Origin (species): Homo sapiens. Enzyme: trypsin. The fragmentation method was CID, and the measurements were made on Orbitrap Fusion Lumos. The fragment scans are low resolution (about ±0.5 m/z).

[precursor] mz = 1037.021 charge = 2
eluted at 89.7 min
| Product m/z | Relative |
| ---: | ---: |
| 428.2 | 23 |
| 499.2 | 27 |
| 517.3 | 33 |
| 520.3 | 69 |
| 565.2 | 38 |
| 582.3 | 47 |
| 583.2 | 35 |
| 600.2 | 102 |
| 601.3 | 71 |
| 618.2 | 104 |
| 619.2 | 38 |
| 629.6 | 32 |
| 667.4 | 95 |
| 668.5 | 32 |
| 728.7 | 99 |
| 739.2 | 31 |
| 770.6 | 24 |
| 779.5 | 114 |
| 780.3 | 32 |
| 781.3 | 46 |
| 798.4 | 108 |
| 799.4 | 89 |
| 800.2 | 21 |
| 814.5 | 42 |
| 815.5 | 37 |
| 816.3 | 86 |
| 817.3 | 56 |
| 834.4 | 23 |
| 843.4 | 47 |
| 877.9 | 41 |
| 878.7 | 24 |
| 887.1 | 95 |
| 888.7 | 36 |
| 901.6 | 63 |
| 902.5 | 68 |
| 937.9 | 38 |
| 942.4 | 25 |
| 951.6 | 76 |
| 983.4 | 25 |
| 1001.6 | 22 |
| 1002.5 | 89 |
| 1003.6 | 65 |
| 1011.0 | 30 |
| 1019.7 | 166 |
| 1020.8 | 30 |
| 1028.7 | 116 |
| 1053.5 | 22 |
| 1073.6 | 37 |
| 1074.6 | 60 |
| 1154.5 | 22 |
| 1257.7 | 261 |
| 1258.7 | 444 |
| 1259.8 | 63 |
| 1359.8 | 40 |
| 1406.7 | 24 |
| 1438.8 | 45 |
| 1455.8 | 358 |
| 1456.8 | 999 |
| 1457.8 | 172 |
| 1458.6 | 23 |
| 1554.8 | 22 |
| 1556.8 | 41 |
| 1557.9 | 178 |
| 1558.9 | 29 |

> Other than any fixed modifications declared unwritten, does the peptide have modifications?
Yes. Mods: a TMT 6/10/11-plex tag on K18.

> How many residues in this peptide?
Residue count: 18.

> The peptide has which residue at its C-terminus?
Lysine (K).

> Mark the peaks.
b5-H2O: 499.2
b5: 517.3
y3: 520.3
b6-H2O: 600.2
b6: 618.2
b6 isotope: 619.2
y4: 667.4
y4 isotope: 668.5
y12++: 728.7
b8-H2O: 798.4
y5: 814.5
b8: 816.3
b8 isotope: 817.3
y6: 901.6
b10-NH3: 983.4
y7: 1002.5
y7 isotope: 1003.6
b11-H2O: 1053.5
y8: 1073.6
b12-H2O: 1154.5
y10: 1257.7
b14: 1406.7
y12-NH3: 1438.8
y12: 1455.8
y13: 1556.8

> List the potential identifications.
TAESQTPTPSATSFFSGK[TMT6plex] (prob. 99%)

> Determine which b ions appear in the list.
b5, b6, b8 and b14.

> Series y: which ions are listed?
y3, y4, y5, y6, y7, y8, y10, y12 and y13.

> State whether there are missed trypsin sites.
None were missed.

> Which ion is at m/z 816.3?
Ion: b8. m/z: 816.3. Corresponds to the first 8 residues (TAESQTPT), charge 1+.